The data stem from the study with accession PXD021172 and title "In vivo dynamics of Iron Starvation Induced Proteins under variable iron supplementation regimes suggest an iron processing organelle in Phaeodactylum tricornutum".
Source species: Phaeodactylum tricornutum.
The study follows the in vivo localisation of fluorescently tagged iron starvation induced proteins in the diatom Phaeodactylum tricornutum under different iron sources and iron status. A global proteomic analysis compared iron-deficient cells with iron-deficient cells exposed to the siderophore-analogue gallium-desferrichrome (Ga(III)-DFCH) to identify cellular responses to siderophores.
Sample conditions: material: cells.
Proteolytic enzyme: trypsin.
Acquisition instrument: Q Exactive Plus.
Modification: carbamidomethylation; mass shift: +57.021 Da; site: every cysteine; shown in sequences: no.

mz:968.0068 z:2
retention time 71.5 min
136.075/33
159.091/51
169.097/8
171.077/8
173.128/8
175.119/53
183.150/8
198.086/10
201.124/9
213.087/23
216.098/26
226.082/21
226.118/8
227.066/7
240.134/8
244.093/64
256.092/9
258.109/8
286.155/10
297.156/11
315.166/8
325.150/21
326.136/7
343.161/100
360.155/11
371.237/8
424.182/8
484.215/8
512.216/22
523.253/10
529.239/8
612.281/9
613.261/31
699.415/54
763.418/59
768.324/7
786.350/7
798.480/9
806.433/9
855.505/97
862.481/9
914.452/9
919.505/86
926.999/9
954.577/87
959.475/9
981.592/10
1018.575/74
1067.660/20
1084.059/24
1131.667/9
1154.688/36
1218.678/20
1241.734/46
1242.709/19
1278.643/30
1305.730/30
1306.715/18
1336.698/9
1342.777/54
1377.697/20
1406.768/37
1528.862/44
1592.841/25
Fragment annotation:
imm W: 159.091
internal-SI-CO: 173.128
y1: 175.119
internal-SI: 201.124
a2: 216.098
b2-H2O: 226.082
b2-NH3: 227.066
b2: 244.093
internal-VW: 286.155
a3: 315.166
b3-H2O: 325.150
b3-NH3: 326.136
b3: 343.161
y3-CH4SO: 371.237
b4-NH3: 512.216
b4: 529.239
b5-H2O: 612.281
b5-NH3: 613.261
y7-CH4SO: 699.415
y7: 763.418
b7-H2O: 786.350
y8-CH4SO: 798.480
y9-CH4SO: 855.505
y8: 862.481
y9: 919.505
y10-CH4SO: 954.577
precursor-NH3 2+: 959.475
y10: 1018.575
y11-CH4SO: 1067.660
y11: 1131.667
y12-CH4SO: 1154.688
y12: 1218.678
y13: 1305.730
y14-CH4SO: 1342.777
y14: 1406.768
y15: 1592.841
Proposed sequence: QDVWTSSIVGVGGTILM[Oxidation]R, 0.99
Mods: oxidation on M17
Elemental formula: C84H139N23O27S
Precursor mass error: +3.0 ppm
Matched intensity: 74%
Bonds covered: 11 of 17
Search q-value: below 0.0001
Order not shown by the fragments: Q1-D2, G12-M17